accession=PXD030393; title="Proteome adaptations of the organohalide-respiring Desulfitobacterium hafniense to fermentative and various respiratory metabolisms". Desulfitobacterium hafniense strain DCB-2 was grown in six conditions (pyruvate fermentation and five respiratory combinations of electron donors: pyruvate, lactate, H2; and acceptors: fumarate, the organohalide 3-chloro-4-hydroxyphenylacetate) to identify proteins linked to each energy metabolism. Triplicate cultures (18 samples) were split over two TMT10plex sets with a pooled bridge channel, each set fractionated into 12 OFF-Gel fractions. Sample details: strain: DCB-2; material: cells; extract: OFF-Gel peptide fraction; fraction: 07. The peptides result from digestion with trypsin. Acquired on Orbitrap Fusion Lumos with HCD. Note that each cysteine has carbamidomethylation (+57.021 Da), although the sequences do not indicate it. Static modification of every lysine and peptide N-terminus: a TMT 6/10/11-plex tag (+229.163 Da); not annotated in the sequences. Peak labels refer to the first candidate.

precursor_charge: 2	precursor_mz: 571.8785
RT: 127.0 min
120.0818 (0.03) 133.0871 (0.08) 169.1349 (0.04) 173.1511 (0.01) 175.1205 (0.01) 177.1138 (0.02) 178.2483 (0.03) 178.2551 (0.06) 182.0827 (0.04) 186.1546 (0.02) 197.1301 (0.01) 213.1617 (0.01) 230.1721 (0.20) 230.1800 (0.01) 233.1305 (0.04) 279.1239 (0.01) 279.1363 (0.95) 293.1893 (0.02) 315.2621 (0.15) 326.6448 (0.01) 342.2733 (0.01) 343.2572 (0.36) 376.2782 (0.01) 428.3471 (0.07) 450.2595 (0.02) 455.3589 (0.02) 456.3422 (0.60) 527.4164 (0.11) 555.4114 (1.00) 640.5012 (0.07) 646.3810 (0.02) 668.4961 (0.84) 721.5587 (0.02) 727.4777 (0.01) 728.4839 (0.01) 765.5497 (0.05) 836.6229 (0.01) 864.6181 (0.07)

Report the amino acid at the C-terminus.
Tyrosine, Y.

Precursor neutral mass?
Taking the proton mass 1.00728 off the m/z and then multiplying by 2 gives 1141.742 Da.

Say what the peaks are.
- internal-PV-28, 169.1349
- y1, 182.0827
- internal-PV, 197.1301
- internal-IV, 213.1617
- cleaved tag, 230.1721
- y2, 279.1363
- a1, 315.2621
- b1, 343.2572
- a2, 428.3471
- b2, 456.3422
- a3, 527.4164
- b3, 555.4114
- a4, 640.5012
- b4, 668.4961
- b5, 765.5497
- a6, 836.6229
- b6, 864.6181

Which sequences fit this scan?
IIVIPVPY
Reliability: 99%

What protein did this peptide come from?
Putative serine protein kinase, PrkA (Dhaf_3006, B8FYV6), residues 315 to 322.